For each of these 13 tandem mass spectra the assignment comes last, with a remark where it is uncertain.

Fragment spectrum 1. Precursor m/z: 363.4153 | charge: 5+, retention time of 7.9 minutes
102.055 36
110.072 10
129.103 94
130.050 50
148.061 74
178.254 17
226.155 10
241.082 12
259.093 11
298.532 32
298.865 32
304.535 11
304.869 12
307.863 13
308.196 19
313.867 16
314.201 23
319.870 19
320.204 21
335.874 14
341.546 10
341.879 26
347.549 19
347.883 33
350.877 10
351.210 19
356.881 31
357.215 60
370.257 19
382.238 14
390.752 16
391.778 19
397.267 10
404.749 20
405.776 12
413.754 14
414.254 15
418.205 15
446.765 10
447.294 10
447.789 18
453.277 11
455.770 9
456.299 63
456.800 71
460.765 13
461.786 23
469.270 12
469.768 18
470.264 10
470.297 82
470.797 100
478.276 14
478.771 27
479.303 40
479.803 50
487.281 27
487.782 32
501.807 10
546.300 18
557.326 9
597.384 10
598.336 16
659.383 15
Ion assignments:
* 148.061 = y(1)
* 418.205 = y(3)
* 546.300 = y(4)
* 659.383 = y(5)
* 501.807 = y(8)++
* 130.050 = y(1)-H2O
* 557.326 = y(9)-NH3++
* 102.055 = imm(E)
Proposed peptides:
  AKQEPKQSKKLKNRE at M+1 (probable, 90%)
Chemical formula: C77H138N26O24; Calculated monoisotopic mass: 1811.0377 Da; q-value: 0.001; Order not fixed by the main ion series: A1-Q7, S8-K10, N13-R14

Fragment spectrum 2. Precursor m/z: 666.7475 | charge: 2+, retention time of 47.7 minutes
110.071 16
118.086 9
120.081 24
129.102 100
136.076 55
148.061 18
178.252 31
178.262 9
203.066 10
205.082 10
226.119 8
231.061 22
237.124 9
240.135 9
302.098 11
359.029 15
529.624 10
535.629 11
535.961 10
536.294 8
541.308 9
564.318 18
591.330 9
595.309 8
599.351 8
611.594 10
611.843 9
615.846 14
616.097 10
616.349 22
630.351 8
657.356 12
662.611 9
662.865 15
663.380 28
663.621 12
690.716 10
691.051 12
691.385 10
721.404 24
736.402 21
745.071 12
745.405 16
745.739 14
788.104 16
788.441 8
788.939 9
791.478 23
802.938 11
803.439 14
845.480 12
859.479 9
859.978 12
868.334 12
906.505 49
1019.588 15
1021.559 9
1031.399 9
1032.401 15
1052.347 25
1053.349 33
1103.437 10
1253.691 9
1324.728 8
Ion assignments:
* 118.086 = y(1)
* 868.334 = y(7)
* 1031.399 = y(8)
* 231.061 = b(2)
* 302.098 = b(3)
* 1052.347 = b(9)
* 203.066 = a(2)
* 120.081 = imm(F)
* 136.076 = imm(Y)
* 1053.349 = b(9) isotope
Proposed peptides:
  DDAYDFSTDYV with a sodium ion in place of a proton (+21.982 Da) (unlocalised) (favoured, 75%)

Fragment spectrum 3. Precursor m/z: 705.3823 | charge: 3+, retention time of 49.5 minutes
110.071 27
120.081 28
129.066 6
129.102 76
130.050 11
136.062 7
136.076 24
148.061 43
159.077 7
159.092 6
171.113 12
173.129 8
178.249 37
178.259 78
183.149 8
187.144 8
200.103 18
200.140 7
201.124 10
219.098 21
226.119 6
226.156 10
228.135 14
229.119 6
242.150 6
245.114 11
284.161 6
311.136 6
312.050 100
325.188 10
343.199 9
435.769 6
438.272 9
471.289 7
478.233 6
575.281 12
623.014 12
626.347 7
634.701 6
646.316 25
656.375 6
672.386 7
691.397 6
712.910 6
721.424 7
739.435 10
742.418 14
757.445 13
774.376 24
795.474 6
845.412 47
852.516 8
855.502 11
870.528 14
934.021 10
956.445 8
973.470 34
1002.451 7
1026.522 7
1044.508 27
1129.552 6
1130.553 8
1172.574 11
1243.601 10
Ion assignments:
* 148.061 = y(1)
* 219.098 = y(2)
* 575.281 = y(5)
* 646.316 = y(6)
* 774.376 = y(7)
* 845.412 = y(8)
* 973.470 = y(9)
* 1044.508 = y(10)
* 1172.574 = y(11)
* 1243.601 = y(12)
* 171.113 = b(2)
* 242.150 = b(3)
* 343.199 = b(4)
* 757.445 = b(8)
* 870.528 = b(9)
* 130.050 = y(1)-H2O
* 956.445 = y(9)-NH3
* 478.233 = y(9)-H2O++
* 325.188 = b(4)-H2O
* 438.272 = b(5)-H2O
* 626.347 = b(7)-H2O
* 739.435 = b(8)-H2O
* 852.516 = b(9)-H2O
Proposed peptides:
  LGATLTSLLAQAQAQARAEAE at M+1 (secure, 99%)
Chemical formula: C89H153N27O32; Calculated monoisotopic mass: 2112.1175 Da; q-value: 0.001; Order not fixed by the main ion series: L1-G2, L5-L8, R17-E19

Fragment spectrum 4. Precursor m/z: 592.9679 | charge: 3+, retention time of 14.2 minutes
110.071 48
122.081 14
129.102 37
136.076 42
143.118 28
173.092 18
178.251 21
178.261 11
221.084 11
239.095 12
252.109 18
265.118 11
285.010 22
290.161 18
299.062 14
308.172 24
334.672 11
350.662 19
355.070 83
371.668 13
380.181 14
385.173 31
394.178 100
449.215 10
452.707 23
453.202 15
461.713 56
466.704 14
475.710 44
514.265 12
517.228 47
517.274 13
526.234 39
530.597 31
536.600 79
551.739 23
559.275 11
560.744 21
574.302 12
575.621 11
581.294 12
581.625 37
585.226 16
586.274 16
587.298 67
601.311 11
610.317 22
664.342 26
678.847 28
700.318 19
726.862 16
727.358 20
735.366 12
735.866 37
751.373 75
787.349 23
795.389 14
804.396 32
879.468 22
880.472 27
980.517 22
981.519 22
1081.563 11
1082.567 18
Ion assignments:
* 173.092 = y(2)
* 517.274 = y(5)
* 664.342 = y(6)
* 751.373 = y(7)
* 879.468 = y(8)
* 980.517 = y(9)
* 1081.563 = y(10)
* 735.366 = y(13)++
* 308.172 = b(3)
* 559.275 = b(5)
* 795.389 = y(14)-NH3++
* 290.161 = b(3)-H2O
* 143.118 = a(2)
* 587.298 = prec-NH3+++
* 110.071 = imm(H)
* 981.519 = y(9) isotope
Proposed peptides:
  GLHNHHTTKSFSRTPG (secure, 99%)
Chemical formula: C76H117N27O23; Calculated monoisotopic mass: 1775.8816 Da; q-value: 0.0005; Order not fixed by the main ion series: G1-H3, N4-H5, S12-T14, P15-G16

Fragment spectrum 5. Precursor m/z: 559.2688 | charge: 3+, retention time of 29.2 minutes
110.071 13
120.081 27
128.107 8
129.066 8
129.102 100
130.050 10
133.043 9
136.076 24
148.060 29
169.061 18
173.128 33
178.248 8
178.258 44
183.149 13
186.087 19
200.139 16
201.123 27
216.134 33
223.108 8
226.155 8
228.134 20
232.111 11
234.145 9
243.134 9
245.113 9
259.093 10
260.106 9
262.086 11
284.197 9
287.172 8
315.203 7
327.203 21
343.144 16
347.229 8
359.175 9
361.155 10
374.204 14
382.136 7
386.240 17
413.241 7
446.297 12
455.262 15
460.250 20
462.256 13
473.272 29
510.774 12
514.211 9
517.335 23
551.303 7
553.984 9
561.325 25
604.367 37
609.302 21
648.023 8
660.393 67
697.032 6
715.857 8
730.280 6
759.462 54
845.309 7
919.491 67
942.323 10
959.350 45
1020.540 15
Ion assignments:
* 446.297 = y(4)
* 517.335 = y(5)
* 604.367 = y(6)
* 186.087 = b(2)
* 730.280 = b(6)
* 845.309 = b(7)
* 959.350 = b(8)
* 169.061 = b(2)-NH3
* 942.323 = b(8)-NH3
* 110.071 = imm(H)
* 136.076 = imm(Y)
Proposed peptides:
  GQEDHYN(+0.98)NLSASKVL (probable, 90%)
  GQEDHYNN(+0.98)LSASKVL (outside chance, 5%)
The fragments leave the site open.
Chemical formula: C71H110N20O27; Calculated monoisotopic mass: 1674.7849 Da; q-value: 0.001; Order not fixed by the main ion series: G1-Q2, E3-Y6, S12-L15

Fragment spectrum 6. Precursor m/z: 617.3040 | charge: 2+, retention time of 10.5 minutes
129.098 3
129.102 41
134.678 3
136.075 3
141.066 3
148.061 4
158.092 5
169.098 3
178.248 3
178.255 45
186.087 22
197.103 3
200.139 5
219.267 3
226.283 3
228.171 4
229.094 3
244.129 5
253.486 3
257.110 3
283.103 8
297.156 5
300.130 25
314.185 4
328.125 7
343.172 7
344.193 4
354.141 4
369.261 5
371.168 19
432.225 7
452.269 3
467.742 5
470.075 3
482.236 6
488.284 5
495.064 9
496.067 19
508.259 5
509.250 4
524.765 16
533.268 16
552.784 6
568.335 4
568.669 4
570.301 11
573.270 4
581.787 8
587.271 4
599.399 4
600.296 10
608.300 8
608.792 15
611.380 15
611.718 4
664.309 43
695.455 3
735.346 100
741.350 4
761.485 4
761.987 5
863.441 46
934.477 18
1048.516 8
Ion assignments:
* 148.061 = y(1)
* 533.268 = y(5)
* 664.309 = y(6)
* 735.346 = y(7)
* 863.441 = y(8)
* 432.225 = y(8)++
* 934.477 = y(9)
* 467.742 = y(9)++
* 1048.516 = y(10)
* 524.765 = y(10)++
* 581.787 = y(11)++
* 186.087 = b(2)
* 300.130 = b(3)
* 371.168 = b(4)
* 570.301 = b(6)
* 508.259 = b(10)++
* 573.270 = y(11)-NH3++
* 283.103 = b(3)-NH3
* 354.141 = b(4)-NH3
* 482.236 = b(5)-NH3
* 158.092 = a(2)
* 343.172 = a(4)
* 608.300 = prec-H2O++
* 608.792 = prec-NH3++
* 200.139 = internal AK
* 229.094 = internal NN
* 314.185 = internal NAK
Proposed peptides:
  ANNAKAMSARAE (secure, 99%)
Chemical formula: C48H84N18O18S; Calculated monoisotopic mass: 1232.5932 Da; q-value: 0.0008; Order not fixed by the main ion series: S8-R10

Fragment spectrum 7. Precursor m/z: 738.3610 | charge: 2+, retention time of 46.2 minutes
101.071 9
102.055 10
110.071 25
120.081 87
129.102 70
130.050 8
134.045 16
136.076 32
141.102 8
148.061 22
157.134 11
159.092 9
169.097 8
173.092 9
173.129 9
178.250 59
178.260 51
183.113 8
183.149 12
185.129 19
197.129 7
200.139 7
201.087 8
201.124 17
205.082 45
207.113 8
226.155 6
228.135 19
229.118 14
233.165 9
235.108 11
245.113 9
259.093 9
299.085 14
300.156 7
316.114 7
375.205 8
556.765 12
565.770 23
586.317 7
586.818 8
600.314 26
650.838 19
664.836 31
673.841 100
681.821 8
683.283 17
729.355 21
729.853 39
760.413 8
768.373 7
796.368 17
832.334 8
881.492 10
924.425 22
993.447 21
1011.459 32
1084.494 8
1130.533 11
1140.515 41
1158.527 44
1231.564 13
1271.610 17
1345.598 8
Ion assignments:
* 148.061 = y(1)
* 299.085 = y(2)
* 832.334 = y(6)
* 681.821 = y(10)++
* 228.135 = b(2)
* 375.205 = b(3)
* 664.836 = b(10)++
* 130.050 = y(1)-H2O
* 1084.494 = y(8)-NH3
* 1231.564 = y(9)-NH3
* 1345.598 = y(10)-NH3
* 200.139 = a(2)
* 729.355 = prec-H2O++
* 729.853 = prec-NH3++
* 101.071 = imm(Q)
* 102.055 = imm(E)
* 120.081 = imm(F)
* 136.076 = imm(Y)
Proposed peptides:
  INFLRQLYEEE with a sodium ion in place of a proton (+21.982 Da) (unlocalised) (favoured, 65%)

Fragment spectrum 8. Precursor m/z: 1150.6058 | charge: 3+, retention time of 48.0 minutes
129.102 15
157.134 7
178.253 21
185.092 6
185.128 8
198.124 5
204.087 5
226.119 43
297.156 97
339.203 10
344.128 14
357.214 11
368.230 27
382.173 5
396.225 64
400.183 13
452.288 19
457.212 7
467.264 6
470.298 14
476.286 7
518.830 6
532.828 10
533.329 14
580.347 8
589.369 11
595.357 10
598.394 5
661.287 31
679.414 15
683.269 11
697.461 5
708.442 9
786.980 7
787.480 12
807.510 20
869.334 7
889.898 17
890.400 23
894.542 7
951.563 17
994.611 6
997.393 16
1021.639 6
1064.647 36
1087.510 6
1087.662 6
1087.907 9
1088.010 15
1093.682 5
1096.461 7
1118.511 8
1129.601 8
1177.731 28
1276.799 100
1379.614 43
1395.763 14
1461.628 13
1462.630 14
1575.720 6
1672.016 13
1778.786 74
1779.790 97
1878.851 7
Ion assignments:
* 661.287 = y(6)
* 869.334 = y(8)
* 997.393 = y(10)
* 1096.461 = y(11)
* 1379.614 = y(14)
* 1778.786 = y(18)
* 185.128 = b(2)
* 357.214 = b(4)
* 470.298 = b(5)
* 598.394 = b(6)
* 894.542 = b(9)
* 951.563 = b(10)
* 476.286 = b(10)++
* 1064.647 = b(11)
* 532.828 = b(11)++
* 1177.731 = b(12)
* 589.369 = b(12)++
* 1276.799 = b(13)
* 786.980 = b(16)++
* 1672.016 = b(17)
* 339.203 = b(4)-H2O
* 452.288 = b(5)-H2O
* 157.134 = a(2)
* 185.092 = internal PS
* 198.124 = internal PQ-CO
* 226.119 = internal PQ
* 297.156 = internal PQA
* 344.128 = internal PMD
* 396.225 = internal VPQA
* 400.183 = internal PSSQ
* 457.212 = internal PMDL
* 467.264 = internal PQAGL
* 580.347 = internal PQAGLI
* 787.480 = b(16)++ isotope
* 1779.790 = y(18) isotope
Proposed peptides:
  ALATLKPQAGLIVPQAVPSSQPSVVGAGEPMDLGE with a sodium ion in place of a proton (+21.982 Da) (unlocalised) (uncertain, 40%)

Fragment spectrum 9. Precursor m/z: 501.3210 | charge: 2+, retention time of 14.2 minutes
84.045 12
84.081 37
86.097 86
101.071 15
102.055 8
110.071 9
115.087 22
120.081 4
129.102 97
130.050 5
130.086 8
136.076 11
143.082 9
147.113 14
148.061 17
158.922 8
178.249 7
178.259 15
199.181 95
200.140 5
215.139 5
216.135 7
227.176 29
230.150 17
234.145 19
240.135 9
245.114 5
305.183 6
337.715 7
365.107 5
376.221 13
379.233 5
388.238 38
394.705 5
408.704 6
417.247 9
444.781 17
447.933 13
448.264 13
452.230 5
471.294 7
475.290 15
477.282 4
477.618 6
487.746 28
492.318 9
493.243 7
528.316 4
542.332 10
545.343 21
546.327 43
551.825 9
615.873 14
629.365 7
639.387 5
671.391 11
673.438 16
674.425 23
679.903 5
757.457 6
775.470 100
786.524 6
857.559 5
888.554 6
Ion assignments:
* 147.113 = y(1)
* 234.145 = y(2)
* 305.183 = y(3)
* 376.221 = y(4)
* 475.290 = y(5)
* 546.327 = y(6)
* 674.425 = y(7)
* 337.715 = y(7)++
* 775.470 = y(8)
* 388.238 = y(8)++
* 888.554 = y(9)
* 444.781 = y(9)++
* 227.176 = b(2)
* 129.102 = y(1)-H2O
* 130.086 = y(1)-NH3
* 216.135 = y(2)-H2O
* 528.316 = y(6)-H2O
* 757.457 = y(8)-H2O
* 379.233 = y(8)-H2O++
* 199.181 = a(2)
* 492.318 = prec-H2O++
* 115.087 = internal AA-CO
* 143.082 = internal AA
* 200.140 = internal KA
* 215.139 = internal IT
* 230.150 = internal TK
* 84.081 = imm(K-NH3)
* 86.097 = imm(L/I)
Proposed peptides:
  LITKAVAASK (secure, 99%)
Chemical formula: C45H84N12O13; Calculated monoisotopic mass: 1000.6281 Da; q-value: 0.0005; Order not fixed by the main ion series: none

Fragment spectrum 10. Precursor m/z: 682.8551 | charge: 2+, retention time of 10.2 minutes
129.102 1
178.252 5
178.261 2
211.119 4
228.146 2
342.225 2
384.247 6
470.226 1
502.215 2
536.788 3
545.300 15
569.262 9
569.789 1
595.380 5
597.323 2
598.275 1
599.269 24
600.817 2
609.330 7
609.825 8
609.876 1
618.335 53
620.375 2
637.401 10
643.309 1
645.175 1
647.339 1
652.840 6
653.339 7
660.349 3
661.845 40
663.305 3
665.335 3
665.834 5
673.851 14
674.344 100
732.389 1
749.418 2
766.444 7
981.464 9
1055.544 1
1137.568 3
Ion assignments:
* 502.215 = y(4)
* 599.269 = y(5)
* 981.464 = y(8)
* 1137.568 = y(9)
* 647.339 = y(10)++
* 228.146 = b(2)
* 384.247 = b(3)
* 637.401 = b(5)
* 766.444 = b(6)
* 545.300 = b(9)++
* 609.330 = b(10)++
* 211.119 = b(2)-NH3
* 620.375 = b(5)-NH3
* 749.418 = b(6)-NH3
* 536.788 = b(9)-NH3++
* 600.817 = b(10)-NH3++
* 673.851 = prec-H2O++
* 674.344 = prec-NH3++
Proposed peptides:
  ARRPREPPEQE (secure, 99%)
Chemical formula: C56H93N21O19; Calculated monoisotopic mass: 1363.6957 Da; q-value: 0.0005; Order not fixed by the main ion series: P4-R5, P8-E9

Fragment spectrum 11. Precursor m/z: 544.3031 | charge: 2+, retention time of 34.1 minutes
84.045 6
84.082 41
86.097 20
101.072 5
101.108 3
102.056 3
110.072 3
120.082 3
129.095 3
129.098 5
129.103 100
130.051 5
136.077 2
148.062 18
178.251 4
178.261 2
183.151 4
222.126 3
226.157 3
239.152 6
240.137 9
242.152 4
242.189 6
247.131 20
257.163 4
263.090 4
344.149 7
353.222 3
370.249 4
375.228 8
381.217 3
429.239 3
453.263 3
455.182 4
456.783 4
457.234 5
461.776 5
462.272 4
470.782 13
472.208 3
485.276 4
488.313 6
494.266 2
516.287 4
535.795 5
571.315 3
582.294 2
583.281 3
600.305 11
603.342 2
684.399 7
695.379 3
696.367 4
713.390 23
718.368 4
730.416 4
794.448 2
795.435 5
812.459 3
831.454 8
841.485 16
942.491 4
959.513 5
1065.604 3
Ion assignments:
* 148.062 = y(1)
* 247.131 = y(2)
* 375.228 = y(3)
* 488.313 = y(4)
* 603.342 = y(5)
* 718.368 = y(6)
* 831.454 = y(7)
* 959.513 = y(8)
* 257.163 = b(2)
* 370.249 = b(3)
* 485.276 = b(4)
* 600.305 = b(5)
* 713.390 = b(6)
* 841.485 = b(7)
* 470.782 = b(8)++
* 130.051 = y(1)-H2O
* 942.491 = y(8)-NH3
* 239.152 = b(2)-H2O
* 240.137 = b(2)-NH3
* 353.222 = b(3)-NH3
* 582.294 = b(5)-H2O
* 583.281 = b(5)-NH3
* 695.379 = b(6)-H2O
* 696.367 = b(6)-NH3
* 461.776 = b(8)-H2O++
* 462.272 = b(8)-NH3++
* 101.108 = a(1)
* 535.795 = prec-NH3++
* 242.152 = internal QL
* 242.189 = internal LK
* 344.149 = internal LDD
* 457.234 = internal LDDL
* 472.208 = internal QLDD
* 84.045 = imm(E-H2O)
* 84.082 = imm(K-NH3)
* 86.097 = imm(L/I)
* 101.072 = imm(Q)
* 102.056 = imm(E)
Proposed peptides:
  KQLDDLKVE (secure, 99%)
Chemical formula: C47H82N12O17; Calculated monoisotopic mass: 1086.5921 Da; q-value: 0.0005; Order not fixed by the main ion series: none

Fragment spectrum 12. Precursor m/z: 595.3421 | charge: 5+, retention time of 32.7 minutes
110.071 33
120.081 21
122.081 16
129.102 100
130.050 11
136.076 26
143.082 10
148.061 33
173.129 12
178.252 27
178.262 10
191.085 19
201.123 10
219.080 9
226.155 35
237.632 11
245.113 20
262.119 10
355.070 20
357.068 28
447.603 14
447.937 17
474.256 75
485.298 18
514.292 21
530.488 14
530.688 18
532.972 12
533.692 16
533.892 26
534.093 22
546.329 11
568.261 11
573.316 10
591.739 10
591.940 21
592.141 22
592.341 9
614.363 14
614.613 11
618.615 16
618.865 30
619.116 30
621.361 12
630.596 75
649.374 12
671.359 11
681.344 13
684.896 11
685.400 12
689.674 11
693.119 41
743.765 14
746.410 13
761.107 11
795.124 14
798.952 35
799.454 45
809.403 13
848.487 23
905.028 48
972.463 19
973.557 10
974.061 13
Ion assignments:
* 148.061 = y(1)
* 474.256 = y(4)
* 237.632 = y(4)++
* 514.292 = y(10)++
* 746.410 = y(14)++
* 684.896 = b(11)++
* 798.952 = b(13)++
* 532.972 = b(13)+++
* 848.487 = b(14)++
* 905.028 = b(15)++
* 973.557 = b(16)++
* 649.374 = b(16)+++
* 130.050 = y(1)-H2O
* 591.739 = prec-H2O^5
* 591.940 = prec-NH3^5
* 110.071 = imm(H)
* 592.141 = prec-NH3^5 isotope
* 592.341 = prec-NH3^5 2nd isotope
* 685.400 = b(11)++ isotope
* 799.454 = b(13)++ isotope
* 974.061 = b(16)++ isotope
Proposed peptides:
  TNRLLQRKQMVIDVLHPGKATVPKTE (probable, 90%)
Chemical formula: C130H226N40O37S; Calculated monoisotopic mass: 2971.6753 Da; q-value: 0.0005; Order not fixed by the main ion series: T1-V11, P17-V22, P23-T25

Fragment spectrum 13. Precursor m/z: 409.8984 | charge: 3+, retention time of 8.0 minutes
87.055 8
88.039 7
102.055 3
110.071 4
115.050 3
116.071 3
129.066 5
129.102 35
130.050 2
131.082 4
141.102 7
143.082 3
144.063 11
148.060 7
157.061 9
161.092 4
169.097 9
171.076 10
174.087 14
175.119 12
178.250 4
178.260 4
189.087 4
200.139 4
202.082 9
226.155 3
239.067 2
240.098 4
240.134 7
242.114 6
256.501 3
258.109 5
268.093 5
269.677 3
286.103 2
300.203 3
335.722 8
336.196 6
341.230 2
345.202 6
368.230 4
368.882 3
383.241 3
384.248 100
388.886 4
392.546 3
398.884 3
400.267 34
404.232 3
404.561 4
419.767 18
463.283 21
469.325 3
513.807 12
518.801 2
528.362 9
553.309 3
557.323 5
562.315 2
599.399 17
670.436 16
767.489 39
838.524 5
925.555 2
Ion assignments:
* 175.119 = y(1)
* 400.267 = y(3)
* 528.362 = y(4)
* 599.399 = y(5)
* 300.203 = y(5)++
* 670.436 = y(6)
* 335.722 = y(6)++
* 767.489 = y(7)
* 384.248 = y(7)++
* 838.524 = y(8)
* 419.767 = y(8)++
* 925.555 = y(9)
* 463.283 = y(9)++
* 513.807 = y(10)++
* 557.323 = y(11)++
* 202.082 = b(2)
* 383.241 = y(3)-NH3
* 286.103 = b(3)-NH3
* 87.055 = a(1)
* 174.087 = a(2)
* 141.102 = internal AP-CO
* 143.082 = internal AA
* 161.092 = internal ST-CO
* 169.097 = internal AP
* 171.076 = internal ST-H2O
* 189.087 = internal ST
* 200.139 = internal AK
* 226.155 = internal KP
* 240.134 = internal APA
* 368.230 = internal PAAK
Proposed peptides:
  NSTSAPAAKPKR (secure, 99%)
Chemical formula: C51H90N18O17; Calculated monoisotopic mass: 1226.6731 Da; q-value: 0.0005; Order not fixed by the main ion series: P10-K11

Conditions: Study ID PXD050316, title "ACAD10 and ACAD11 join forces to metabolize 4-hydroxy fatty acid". The sample comes from Homo sapiens. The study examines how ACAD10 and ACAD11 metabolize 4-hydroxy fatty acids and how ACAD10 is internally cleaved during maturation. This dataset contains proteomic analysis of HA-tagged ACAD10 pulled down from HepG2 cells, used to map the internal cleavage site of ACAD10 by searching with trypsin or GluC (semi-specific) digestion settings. Conditions of this sample: material: cell lysate affinity pull-down; extract: anti-HA pull-down. For digestion, Glu-C was used. Fragmentation was carried out by HCD, with Orbitrap Fusion Lumos as the instrument.